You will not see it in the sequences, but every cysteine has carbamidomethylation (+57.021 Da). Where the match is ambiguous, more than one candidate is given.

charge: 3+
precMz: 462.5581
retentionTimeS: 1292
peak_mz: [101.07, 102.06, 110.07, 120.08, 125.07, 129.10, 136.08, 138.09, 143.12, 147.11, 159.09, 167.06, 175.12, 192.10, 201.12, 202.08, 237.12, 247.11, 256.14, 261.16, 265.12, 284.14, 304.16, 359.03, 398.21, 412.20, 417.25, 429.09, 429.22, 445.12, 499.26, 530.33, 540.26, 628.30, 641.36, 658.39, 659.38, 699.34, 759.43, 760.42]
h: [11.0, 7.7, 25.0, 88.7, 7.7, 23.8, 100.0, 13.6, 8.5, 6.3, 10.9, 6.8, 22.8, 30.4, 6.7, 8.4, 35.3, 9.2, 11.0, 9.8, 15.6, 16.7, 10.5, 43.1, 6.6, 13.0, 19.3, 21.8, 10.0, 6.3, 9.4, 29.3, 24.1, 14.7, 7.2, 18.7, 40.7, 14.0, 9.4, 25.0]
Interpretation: PWQQFAETHNK 0.99
Theoretical neutral mass: 1384.6524 Da; Mass error: +0.1 ppm; Explained intensity: 37%; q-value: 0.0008; Precursor neutral mass: 1384.652 Da; Order not fixed by the main ion series: P1-W2
Peak assignments: 120.08 F immonium, 110.07 H immonium, 540.26 b4, 129.10 y1-H2O, 284.14 b2, 628.30 y5, 699.34 y6, 412.20 b3, 256.14 a2, 101.07 Q immonium, 159.09 W immonium, 261.16 y2, 499.26 y4, 102.06 E immonium, 398.21 y3, 147.11 y1

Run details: The sample: method: data-dependent acquisition. The proteins had been digested by trypsin. Fragmentation: HCD.